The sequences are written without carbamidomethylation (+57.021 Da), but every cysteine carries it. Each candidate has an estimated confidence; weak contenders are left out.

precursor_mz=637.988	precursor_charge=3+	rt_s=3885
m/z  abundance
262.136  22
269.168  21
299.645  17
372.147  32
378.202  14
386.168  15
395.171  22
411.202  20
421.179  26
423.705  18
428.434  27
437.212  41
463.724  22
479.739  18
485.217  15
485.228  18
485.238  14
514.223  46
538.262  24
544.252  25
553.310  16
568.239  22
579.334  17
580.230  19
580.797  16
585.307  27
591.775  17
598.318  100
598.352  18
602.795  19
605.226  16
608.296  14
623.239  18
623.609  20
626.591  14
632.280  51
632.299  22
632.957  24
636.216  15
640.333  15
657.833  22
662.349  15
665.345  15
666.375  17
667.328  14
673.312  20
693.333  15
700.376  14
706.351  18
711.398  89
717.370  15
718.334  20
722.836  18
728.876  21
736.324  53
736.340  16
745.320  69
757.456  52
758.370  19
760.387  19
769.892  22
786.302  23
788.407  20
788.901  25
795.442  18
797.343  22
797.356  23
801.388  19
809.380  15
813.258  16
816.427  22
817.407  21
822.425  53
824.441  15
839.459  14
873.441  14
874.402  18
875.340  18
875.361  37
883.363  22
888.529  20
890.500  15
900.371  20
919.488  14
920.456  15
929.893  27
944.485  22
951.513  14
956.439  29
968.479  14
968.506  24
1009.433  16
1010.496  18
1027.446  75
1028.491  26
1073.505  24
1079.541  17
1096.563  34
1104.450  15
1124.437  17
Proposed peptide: CKPISMVGAEQLLLDTH
Match confidence: 0.99
Modifications: only the fixed ones
Share of listed intensity explained: 24%
Cleavages seen: 8 of 16
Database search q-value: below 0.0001
From protein: Vacuolar protein sorting-associated protein 53 homolog (VPS53, Q5VIR6)
Location: 685-701
Protein's organism: Homo sapiens
Measured neutral mass: 1910.942 Da
Peptide ends: one end was not made by the enzyme
Peak annotations:
y3 372.15
internal-GAEQ 386.17
b8²⁺ 437.21
y4 485.24
internal-PISMVG 585.31
y5 598.32
b12²⁺ 657.83
y6 711.40
b7 816.43
y7-NH3 822.43
y7 839.46
b8 873.44
b9 944.49
y8 968.51
b10 1073.51
y10-NH3 1079.54
y10 1096.56

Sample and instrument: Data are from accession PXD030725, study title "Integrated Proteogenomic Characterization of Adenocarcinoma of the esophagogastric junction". The specimen is from Homo sapiens. Experimental condition: material: esophagogastric junction tissue. Digested with trypsin. The experiment used autoflex as its mass spectrometer.